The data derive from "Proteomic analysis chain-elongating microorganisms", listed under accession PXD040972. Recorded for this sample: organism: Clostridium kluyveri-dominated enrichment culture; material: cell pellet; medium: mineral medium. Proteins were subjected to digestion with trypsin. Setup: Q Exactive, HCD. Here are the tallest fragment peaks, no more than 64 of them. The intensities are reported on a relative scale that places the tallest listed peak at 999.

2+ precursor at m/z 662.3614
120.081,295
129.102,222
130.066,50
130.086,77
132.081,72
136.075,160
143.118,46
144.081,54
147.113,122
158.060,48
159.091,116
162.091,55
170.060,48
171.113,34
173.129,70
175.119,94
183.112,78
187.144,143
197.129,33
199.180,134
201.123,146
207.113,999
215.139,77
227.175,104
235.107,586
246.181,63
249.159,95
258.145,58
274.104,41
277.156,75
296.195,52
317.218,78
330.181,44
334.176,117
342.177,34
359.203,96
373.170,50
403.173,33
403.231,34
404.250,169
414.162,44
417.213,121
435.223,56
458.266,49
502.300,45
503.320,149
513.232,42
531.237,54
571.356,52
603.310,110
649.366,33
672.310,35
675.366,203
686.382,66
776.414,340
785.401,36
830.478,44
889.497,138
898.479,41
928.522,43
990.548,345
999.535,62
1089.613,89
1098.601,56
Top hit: SFVTLTGDVSAVK (99%)
Modifications: none; Backbone bonds with an ion: 10 of 12; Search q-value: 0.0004; Precursor neutral mass: 1322.708 Da; Residues the ladder does not order: S1-F2, G7-D8
Matched peaks:
* 120.081 = imm(F)
* 129.102 = y1-18
* 130.086 = y1-17
* 143.118 = int. AV-28
* 147.113 = y1
* 171.113 = int. AV
* 173.129 = int. VT-28
* 183.112 = int. VT-18
* 187.144 = int. TL-28
* 197.129 = int. TL-18
* 201.123 = int. VT
* 207.113 = a2
* 215.139 = int. TL
* 235.107 = b2
* 246.181 = y2
* 258.145 = int. VSA
* 274.104 = int. TGD
* 317.218 = y3
* 334.176 = b3
* 373.170 = int. TGDV
* 404.250 = y4
* 417.213 = b4-18
* 435.223 = b4
* 503.320 = y5
* 675.366 = y7
* 776.414 = y8
* 889.497 = y9
* 990.548 = y10
* 1089.613 = y11